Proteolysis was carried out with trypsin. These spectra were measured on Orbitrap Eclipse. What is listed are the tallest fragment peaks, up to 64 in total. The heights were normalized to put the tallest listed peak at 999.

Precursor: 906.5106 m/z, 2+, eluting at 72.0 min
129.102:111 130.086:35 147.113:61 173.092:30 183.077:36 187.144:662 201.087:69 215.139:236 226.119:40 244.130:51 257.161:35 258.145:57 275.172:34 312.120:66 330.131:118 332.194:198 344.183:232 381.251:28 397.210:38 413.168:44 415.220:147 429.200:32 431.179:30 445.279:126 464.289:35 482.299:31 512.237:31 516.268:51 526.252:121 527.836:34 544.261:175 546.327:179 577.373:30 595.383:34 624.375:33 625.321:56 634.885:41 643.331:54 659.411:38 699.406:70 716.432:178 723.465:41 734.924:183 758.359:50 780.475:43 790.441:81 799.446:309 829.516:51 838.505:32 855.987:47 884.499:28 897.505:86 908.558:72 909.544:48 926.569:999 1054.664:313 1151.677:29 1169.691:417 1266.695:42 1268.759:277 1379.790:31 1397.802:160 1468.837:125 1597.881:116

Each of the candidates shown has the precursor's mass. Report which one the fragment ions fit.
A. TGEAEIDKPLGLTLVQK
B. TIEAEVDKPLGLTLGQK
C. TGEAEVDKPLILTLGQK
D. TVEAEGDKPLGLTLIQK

Pick B, TIEAEVDKPLGLTLGQK. For the b and y ions, the match counts are 3 for A, 28 for B, 8 for C and 3 for D.

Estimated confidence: 99%
Marked peaks:
ion	m/z
y1-H2O	129.10
y1-NH3	130.09
y1	147.11
int. EA-CO	173.09
int. EA-H2O	183.08
a2	187.14
int. EA	201.09
b2	215.14
int. DK	244.13
y2-H2O	257.16
y2-NH3	258.15
y2	275.17
int. EAE-H2O	312.12
int. EAE	330.13
y3	332.19
b3	344.18
int. PLGL	381.25
b4-H2O	397.21
b4	415.22
int. EAEV	429.20
y4	445.28
int. PLGLT	482.30
a5	516.27
b5-H2O	526.25
y10++	527.84
b5	544.26
y5	546.33
int. PLGLTL	595.38
b6-H2O	625.32
y12++	634.89
b6	643.33
y6	659.41
y13++	699.41
y7	716.43
y14++	734.92
b7	758.36
y15-H2O++	790.44
y15++	799.45
y8	829.52
y16++	855.99
p-H2O++	897.51
y9-H2O	908.56
y9-NH3	909.54
y9	926.57
y10	1054.66
y11-H2O	1151.68
y11	1169.69
b12	1266.70
y12	1268.76
y13-H2O	1379.79
y13	1397.80
y14	1468.84
y15	1597.88